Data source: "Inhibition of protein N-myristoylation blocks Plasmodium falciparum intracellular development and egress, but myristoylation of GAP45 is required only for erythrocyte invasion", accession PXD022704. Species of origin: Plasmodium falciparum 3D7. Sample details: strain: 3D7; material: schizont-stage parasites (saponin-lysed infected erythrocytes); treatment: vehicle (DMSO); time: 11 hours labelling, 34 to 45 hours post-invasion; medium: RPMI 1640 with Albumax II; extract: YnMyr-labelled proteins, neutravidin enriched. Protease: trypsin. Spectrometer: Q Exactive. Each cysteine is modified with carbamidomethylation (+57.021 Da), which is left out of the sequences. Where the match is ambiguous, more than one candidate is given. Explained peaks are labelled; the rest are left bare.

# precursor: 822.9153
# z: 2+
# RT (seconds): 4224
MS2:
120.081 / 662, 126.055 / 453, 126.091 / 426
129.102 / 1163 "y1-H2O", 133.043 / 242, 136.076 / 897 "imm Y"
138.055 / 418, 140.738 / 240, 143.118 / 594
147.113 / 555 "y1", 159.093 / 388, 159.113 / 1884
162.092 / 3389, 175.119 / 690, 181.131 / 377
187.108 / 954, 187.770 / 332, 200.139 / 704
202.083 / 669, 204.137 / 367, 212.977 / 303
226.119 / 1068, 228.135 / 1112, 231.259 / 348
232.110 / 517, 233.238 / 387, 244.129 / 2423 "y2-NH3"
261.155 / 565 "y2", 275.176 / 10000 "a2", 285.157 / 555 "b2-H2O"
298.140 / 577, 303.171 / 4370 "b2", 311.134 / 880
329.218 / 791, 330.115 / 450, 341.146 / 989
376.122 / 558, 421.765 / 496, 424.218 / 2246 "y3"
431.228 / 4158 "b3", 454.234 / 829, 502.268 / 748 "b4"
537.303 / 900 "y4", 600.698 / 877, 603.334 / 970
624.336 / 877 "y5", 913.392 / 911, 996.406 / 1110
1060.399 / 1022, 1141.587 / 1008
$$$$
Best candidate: (+26.02)-LYQAQYDLSIYNK
Est. probability: 0.90
Not ruled out: -
Calculated mass: 1643.8195 Da
Matched intensity: 51%
Cleavages seen: 8 of 12
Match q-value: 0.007
Protein match: Merozoite surface protein 1 (MSP1, Q8I0U8)
Organism: Plasmodium falciparum
Precursor neutral mass: 1643.816 Da